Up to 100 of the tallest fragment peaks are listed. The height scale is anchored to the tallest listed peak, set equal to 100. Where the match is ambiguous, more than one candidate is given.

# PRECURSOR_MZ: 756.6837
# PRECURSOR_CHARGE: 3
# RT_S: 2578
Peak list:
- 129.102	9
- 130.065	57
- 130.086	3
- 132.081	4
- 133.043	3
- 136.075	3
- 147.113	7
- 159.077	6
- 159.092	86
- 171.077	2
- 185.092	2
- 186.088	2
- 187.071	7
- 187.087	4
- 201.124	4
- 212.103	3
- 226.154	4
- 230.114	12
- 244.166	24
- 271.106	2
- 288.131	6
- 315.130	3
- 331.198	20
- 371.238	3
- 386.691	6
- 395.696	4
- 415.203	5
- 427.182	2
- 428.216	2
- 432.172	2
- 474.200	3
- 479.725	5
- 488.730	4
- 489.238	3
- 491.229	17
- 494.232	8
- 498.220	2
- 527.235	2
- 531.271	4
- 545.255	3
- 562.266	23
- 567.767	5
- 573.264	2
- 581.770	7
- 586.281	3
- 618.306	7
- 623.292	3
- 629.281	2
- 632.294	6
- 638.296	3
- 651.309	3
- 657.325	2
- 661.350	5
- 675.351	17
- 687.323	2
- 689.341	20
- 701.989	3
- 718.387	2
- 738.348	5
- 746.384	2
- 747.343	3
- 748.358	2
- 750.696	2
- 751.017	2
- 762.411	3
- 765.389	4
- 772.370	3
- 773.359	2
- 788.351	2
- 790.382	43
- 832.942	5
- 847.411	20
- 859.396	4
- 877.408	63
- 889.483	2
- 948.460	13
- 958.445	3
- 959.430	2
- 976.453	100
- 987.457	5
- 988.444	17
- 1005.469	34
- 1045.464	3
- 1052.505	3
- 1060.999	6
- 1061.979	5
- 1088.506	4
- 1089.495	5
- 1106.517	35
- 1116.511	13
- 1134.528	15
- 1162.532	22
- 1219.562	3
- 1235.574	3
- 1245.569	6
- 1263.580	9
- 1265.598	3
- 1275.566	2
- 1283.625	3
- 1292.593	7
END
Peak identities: 147.113 y1, 244.166 y2, 331.198 y3, 491.229 y4, 562.266 y5, 675.351 y6, 877.408 y8, 1005.469 y9, 1106.517 y10, 1292.593 y11, 371.238 b3, 531.271 b4, 618.306 b5, 689.341 b6, 790.382 b7, 395.696 b7^2, 847.411 b8, 976.453 b9, 488.730 b9^2, 1162.532 b10, 581.770 b10^2, 1263.580 b11, 632.294 b11^2, 129.102 y1-H2O, 130.086 y1-NH3, 226.154 y2-H2O, 474.200 y4-NH3, 859.396 y8-H2O, 987.457 y9-H2O, 988.444 y9-NH3, 494.232 y9-H2O^2, 1088.506 y10-H2O, 1089.495 y10-NH3, 1275.566 y11-NH3, 773.359 b7-NH3, 386.691 b7-H2O^2, 415.203 b8-H2O^2, 958.445 b9-H2O, 959.430 b9-NH3, 479.725 b9-H2O^2, 1245.569 b11-H2O, 623.292 b11-H2O^2, 687.323 b12-H2O^2, 788.351 b14-H2O^2, 661.350 a6, 948.460 a9, 1134.528 precursor^2, 159.077 SA internal, 185.092 SP internal, 187.071 GE internal, 212.103 TQ-H2O internal, 230.114 TQ internal, 432.172 TQSD internal, 133.043 imm C(cam), 159.092 imm W
Rank 1: RLTC[+57.0215]SATGEWTQSDLAC[+57.0215]SPK
Assignment confidence: 0.99
Modifications: carbamidomethylation on C4 and carbamidomethylation on C17 | Theoretical neutral mass: 2267.0311 Da | Explained intensity: 79% | Backbone bonds with an ion: 16 of 19 | From protein: Beta-2-glycoprotein 1 (LOC127354283, A0A8C4HII0) | Position in protein: 66-85 | Species: Dicentrarchus labrax | Order not fixed by the main ion series: R1-T3, S13-D14

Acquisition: The sample was prepared from Dicentrarchus labrax. Sample conditions: material: blood serum. Proteolysis was carried out with trypsin. The mass spectrometer used for acquisition was Orbitrap Exploris 480.